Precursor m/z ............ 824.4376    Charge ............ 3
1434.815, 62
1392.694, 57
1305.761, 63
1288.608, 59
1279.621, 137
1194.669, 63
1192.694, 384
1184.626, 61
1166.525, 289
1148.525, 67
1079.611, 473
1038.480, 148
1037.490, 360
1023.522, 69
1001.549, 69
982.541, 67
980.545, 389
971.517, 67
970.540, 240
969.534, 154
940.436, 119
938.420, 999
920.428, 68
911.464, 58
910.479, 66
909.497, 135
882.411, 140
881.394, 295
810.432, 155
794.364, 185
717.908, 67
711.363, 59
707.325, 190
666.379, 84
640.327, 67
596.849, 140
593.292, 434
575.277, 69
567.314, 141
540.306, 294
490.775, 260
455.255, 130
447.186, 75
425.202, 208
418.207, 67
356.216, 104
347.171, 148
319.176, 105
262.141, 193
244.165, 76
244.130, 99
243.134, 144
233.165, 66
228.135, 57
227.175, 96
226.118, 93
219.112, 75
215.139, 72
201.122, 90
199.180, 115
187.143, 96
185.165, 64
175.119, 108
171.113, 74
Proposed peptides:
#1 DKPEGLAVVAVLIEVGSSNPAYDK 0.99
Modifications: none
Calculated mass: 2470.2955 Da
Error: -1.8 ppm
Matched intensity: 76%
Bonds covered: 18 of 23
What each peak is: int GL (171.113) | int LI-CO (199.180) | int IE-CO (215.139) | b2-H2O (226.118) | int LI (227.175) | int IE (243.134) | b2 (244.130) | y2 (262.141) | int LIE (356.216) | y3 (425.202) | int PAYD (447.186) | b9 2+ (455.255) | b10 2+ (490.775) | b11 2+ (540.306) | int PEGLAV (567.314) | y5-H2O (575.277) | y5 (593.292) | b12 2+ (596.849) | b6 (640.327) | y6 (707.325) | b7 (711.363) | b14 2+ (717.908) | y7 (794.364) | b8 (810.432) | y8 (881.394) | b9 (909.497) | y9-H2O (920.428) | y9 (938.420) | b10 (980.545) | y20 2+ (1001.549) | y10 (1037.490) | b11 (1079.611) | y11-H2O (1148.525) | y11 (1166.525) | b12 (1192.694) | y12 (1279.621) | b13 (1305.761) | y13 (1392.694) | b14 (1434.815)

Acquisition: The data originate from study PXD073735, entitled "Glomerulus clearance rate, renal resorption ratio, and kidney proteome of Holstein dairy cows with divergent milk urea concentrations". Sample: Bos taurus. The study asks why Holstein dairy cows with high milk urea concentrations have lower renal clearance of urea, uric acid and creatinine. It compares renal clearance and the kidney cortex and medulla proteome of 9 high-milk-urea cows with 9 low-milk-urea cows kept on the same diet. The sample: strain: German Holstein; material: kidney cortex and medulla; medium: total mixed ration, 15% crude protein. Enzymatic digestion was performed using trypsin. The mass spectrometer used for acquisition was Q Exactive HF.